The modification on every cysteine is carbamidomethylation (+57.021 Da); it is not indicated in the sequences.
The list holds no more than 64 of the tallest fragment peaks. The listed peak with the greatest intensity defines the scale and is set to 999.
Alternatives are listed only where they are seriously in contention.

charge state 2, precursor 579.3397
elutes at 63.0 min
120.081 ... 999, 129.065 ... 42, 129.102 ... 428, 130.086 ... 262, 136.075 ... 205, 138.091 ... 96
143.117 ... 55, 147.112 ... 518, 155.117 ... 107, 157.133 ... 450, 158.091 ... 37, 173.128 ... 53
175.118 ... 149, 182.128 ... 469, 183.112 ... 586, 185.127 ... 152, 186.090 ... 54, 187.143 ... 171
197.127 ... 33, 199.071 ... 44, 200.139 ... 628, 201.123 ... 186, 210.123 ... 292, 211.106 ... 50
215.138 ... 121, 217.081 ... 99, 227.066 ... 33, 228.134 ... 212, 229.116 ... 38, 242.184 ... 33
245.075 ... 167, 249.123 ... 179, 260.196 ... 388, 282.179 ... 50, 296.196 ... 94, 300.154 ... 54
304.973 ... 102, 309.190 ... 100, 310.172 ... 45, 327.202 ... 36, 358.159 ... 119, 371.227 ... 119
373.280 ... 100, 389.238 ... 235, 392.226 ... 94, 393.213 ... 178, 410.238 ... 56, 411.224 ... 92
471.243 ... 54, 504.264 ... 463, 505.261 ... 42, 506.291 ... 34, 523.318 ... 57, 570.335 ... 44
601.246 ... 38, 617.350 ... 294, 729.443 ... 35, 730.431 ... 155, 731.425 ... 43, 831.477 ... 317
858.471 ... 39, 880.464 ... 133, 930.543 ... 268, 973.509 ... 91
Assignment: QVVTLLN[Deamidated]ELK (high)
Modifications: deamidation on N7
Molecular formula: C52H92N12O17
Theoretical neutral mass: 1156.6703 Da
Bond coverage: 8 of 9
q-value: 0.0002
Neutral mass: 1156.665 Da
Order taken from the database: Q1-V2
Matched peaks:
ion	m/z
y1	147.11
y2	260.20
y3	389.24
y4	504.26
y5	617.35
y6	730.43
y7	831.48
y8	930.54
b2	228.13
b3	327.20
y1-H2O	129.10
y1-NH3	130.09
y2-H2O	242.18
y3-H2O	371.23
b2-H2O	210.12
b2-NH3	211.11
b3-H2O	309.19
b3-NH3	310.17
b4-H2O	410.24
b4-NH3	411.22
b5-H2O	523.32
b8-H2O	880.46
a2	200.14
prec-H2O^2	570.34
int VT-CO	173.13
int VT-H2O	183.11
int TL-CO	187.14
int TL-H2O	197.13
int VT	201.12
int TL	215.14
int N[Deamidated]E-CO	217.08
int N[Deamidated]E-H2O	227.07
int LN[Deamidated]	229.12
int N[Deamidated]E	245.08
int LN[Deamidated]E	358.16
int LLN[Deamidated]E	471.24

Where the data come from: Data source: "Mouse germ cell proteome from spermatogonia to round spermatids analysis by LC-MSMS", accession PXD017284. Species sampled: Mus musculus. Conditions of this sample: material: male germ cells; fraction: fraction 1. The protease used was trypsin. Acquired on Q Exactive HF with HCD.